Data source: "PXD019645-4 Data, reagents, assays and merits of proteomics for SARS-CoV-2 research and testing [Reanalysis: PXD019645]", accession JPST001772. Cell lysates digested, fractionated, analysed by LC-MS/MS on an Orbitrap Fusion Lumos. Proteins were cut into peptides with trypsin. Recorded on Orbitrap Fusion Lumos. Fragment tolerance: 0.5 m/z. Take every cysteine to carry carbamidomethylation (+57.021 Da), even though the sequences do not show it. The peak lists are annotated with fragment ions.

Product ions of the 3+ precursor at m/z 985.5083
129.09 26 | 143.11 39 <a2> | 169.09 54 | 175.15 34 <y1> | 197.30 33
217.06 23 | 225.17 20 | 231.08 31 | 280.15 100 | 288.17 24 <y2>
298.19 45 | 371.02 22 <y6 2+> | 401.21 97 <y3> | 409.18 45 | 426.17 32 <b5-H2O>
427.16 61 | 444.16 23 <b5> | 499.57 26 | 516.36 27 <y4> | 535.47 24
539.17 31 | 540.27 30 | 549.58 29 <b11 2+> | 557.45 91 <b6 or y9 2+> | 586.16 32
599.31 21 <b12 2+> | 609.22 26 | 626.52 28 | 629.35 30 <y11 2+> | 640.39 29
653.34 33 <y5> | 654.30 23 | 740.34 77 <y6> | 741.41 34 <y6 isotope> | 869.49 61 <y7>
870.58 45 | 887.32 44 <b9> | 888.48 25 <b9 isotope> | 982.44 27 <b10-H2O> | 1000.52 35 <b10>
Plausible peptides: {"GLGSELKDSIPVTELSASGPFESHDLLR": "confident"}
Modifications: none
Molecular formula: C129H208N34O45
Share of listed intensity explained: 52%
Bonds covered: 13 of 27
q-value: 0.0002
Observed mass: 2953.503 Da
Order not shown by the fragments: G1-E5, L6-S9, T13-A17, S18-F21